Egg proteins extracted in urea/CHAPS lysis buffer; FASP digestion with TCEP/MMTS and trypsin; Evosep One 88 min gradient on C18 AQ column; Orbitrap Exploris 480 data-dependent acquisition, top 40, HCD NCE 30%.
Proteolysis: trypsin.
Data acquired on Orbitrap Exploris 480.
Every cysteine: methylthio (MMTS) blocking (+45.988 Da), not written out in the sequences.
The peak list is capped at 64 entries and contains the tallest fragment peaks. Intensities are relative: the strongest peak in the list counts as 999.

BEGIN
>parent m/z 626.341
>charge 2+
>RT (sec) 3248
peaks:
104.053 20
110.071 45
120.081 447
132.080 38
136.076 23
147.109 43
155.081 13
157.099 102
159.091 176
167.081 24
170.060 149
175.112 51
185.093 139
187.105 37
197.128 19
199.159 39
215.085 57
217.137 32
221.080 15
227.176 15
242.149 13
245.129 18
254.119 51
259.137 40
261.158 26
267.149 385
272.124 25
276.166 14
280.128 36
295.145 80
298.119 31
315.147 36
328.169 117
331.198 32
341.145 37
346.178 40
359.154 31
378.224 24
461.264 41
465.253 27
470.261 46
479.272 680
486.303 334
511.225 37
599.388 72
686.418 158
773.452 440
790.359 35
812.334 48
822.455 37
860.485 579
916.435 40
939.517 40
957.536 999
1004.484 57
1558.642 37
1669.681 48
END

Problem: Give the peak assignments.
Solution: 276.166: y2 +TR; 486.303: y4 +PL; 599.388: y5 +L; 686.418: y6 +S; 773.452: y7 +S; 860.485: y8 +S; 957.536: y9 +P; 479.272: y9 2+; 295.145: b2 +FF; 259.137: y2-NH3; 378.224: y7-H2O 2+; 267.149: a2; 167.081: internal PS-H2O; 185.093: internal PS; 245.129: internal FP; 272.124: internal PSS; 359.154: internal PSSS; 120.081: imm. F

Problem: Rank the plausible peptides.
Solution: FFPSSSLPLTR
Assignment confidence: near certain

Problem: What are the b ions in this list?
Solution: b2.